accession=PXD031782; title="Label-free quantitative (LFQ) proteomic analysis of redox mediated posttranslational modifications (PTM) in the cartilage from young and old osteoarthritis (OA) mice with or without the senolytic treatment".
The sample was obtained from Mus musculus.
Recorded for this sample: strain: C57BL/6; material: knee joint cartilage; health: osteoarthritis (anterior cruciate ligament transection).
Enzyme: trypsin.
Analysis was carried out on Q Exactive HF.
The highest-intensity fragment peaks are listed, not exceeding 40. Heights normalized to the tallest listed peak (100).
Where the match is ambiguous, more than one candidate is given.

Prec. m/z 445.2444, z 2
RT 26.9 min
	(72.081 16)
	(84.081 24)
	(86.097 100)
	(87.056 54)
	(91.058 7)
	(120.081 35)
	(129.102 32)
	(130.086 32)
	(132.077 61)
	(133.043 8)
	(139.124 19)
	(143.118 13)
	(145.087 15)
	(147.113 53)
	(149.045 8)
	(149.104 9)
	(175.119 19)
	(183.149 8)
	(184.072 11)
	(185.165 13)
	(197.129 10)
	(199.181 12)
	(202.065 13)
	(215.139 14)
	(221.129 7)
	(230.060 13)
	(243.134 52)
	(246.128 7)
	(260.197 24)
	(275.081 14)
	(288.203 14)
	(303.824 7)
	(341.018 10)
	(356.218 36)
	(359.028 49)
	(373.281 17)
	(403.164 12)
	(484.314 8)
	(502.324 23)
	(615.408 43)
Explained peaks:
  147.11 y1
  260.20 y2
  373.28 y3
  502.32 y4
  615.41 y5
  275.08 b2
  129.10 y1-H2O
  130.09 y1-NH3
  484.31 y4-H2O
  87.06 a1
  356.22 int LEL
  403.16 int C[+57.0215]LE
  84.08 imm. K-NH3
  86.10 imm. L/I
  133.04 imm. C(cam)
Best candidate: [+57.0215]-GC[+57.0215]LELIK
Estimated probability: 0.90
Other contenders: none
Mods: carbamidomethylation on the N-terminus and carbamidomethylation on C2 | Formula: C38H68N10O12S | Error: +0.4 ppm | Explained intensity: 52% | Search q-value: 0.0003 | Protein: C-1-tetrahydrofolate synthase, cytoplasmic (Mthfd1, Q922D8) | Organism: Mus musculus | Measured neutral mass: 888.474 Da | Order not fixed by the main ion series: G1-C2